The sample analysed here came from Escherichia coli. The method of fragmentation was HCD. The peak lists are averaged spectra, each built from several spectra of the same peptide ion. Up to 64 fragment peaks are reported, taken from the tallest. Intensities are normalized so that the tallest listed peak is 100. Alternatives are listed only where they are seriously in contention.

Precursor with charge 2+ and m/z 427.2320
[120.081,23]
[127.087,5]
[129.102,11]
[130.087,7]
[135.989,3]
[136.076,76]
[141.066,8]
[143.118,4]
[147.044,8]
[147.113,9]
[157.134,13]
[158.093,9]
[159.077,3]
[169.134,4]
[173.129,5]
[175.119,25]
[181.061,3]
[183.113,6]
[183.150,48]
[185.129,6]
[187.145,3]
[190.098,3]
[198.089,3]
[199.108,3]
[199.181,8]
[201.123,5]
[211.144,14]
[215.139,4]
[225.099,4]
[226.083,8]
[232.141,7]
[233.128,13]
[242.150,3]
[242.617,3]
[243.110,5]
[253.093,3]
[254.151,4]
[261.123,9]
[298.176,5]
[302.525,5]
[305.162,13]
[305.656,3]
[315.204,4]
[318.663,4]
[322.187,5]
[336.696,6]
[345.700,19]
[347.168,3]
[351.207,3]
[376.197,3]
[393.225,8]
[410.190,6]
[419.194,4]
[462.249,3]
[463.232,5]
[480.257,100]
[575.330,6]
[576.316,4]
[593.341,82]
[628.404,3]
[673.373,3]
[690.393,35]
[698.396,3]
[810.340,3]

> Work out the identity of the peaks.
175.119 (y1) | 322.187 (y2) | 393.225 (y3) | 480.257 (y4) | 593.341 (y5) | 690.393 (y6) | 345.700 (y6^2) | 261.123 (b2) | 158.093 (y1-NH3) | 305.162 (y2-NH3) | 376.197 (y3-NH3) | 462.249 (y4-H2O) | 463.232 (y4-NH3) | 575.330 (y5-H2O) | 576.316 (y5-NH3) | 673.373 (y6-NH3) | 336.696 (y6-H2O^2) | 243.110 (b2-H2O) | 233.128 (a2) | 141.066 (internal-SA-H2O) | 159.077 (internal-SA) | 173.129 (internal-LS-CO) | 183.113 (internal-LS-H2O) | 183.150 (internal-PL-CO) | 201.123 (internal-LS) | 211.144 (internal-PL) | 298.176 (internal-PLS) | 120.081 (F immonium) | 136.076 (Y immonium)

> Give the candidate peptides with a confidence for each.
YPLSAFR (99%)

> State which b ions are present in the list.
b2.

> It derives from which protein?
2-methylisocitrate lyase (prpB, P77541), residues 235 to 241.

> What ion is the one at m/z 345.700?
The peak at m/z 345.700 is the ion y6^2, which here means the last 6 residues (PLSAFR), charge 2+.